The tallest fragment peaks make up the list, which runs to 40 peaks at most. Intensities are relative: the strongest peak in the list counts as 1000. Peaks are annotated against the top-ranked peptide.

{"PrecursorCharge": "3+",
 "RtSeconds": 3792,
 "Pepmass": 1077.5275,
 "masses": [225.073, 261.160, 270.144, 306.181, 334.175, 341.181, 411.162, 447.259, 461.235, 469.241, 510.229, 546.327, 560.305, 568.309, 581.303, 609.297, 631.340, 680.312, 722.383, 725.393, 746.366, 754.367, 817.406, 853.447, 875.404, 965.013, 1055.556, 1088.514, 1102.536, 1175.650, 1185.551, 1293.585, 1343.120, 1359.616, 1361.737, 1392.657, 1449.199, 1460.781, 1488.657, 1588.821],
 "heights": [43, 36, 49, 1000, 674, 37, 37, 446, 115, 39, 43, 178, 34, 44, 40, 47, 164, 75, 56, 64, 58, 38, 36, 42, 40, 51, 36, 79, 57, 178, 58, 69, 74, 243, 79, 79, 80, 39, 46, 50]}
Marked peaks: 461.235 y4; 560.305 y5; 631.340 y6; 746.366 y7; 875.404 y8; 1102.536 y11; 1359.616 y13; 680.312 y13^2+; 1488.657 y14; 1088.514 y20^2+; 1185.551 y22^2+; 1293.585 y24^2+; 1343.120 y25^2+; 1392.657 y26^2+; 1449.199 y27^2+; 334.175 b2; 447.259 b3; 546.327 b4; 1055.556 b9; 306.181 a2; 411.162 internal TDGH
Sequence: (cam)-YLIVVTDGHPLEGYKEPC(cam)GGLEDAVNEAK
Conf.: 70%

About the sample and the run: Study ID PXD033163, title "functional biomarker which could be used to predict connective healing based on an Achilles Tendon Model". The origin of the sample is Homo sapiens. Tendon biopsies from patients with acute Achilles tendon rupture taken during surgical repair were profiled by label-free proteomics to find proteins prognostic of good versus poor 1-year patient-reported and functional outcome. The candidate eEF2 was then studied by gene silencing in fibroblasts. Experimental condition: material: Achilles tendon biopsy; clinical group: acute Achilles tendon rupture; method: C18 nanoLC, Q Exactive HF, data-dependent HCD. Digest: trypsin. The data were collected using HCD fragmentation.